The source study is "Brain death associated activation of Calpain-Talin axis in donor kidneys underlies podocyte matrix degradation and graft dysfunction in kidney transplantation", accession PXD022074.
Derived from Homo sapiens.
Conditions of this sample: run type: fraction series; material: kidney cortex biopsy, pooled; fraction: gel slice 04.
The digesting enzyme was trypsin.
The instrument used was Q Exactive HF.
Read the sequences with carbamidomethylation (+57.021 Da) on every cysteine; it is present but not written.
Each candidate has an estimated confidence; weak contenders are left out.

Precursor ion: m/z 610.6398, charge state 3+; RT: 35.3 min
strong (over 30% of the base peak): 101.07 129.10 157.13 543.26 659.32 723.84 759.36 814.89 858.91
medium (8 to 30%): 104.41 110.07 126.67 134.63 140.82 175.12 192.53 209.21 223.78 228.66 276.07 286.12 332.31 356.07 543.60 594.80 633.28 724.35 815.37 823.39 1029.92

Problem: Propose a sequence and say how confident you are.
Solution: LAQAEEQLEQETRER - 0.99

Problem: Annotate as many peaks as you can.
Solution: 101.07: imm. Q, 157.13: a2, 175.12: y1, 594.80: y9(2+), 659.32: y10(2+), 723.84: y11(2+), 759.36: y12(2+), 814.89: y13-NH3(2+), 823.39: y13(2+), 858.91: y14(2+)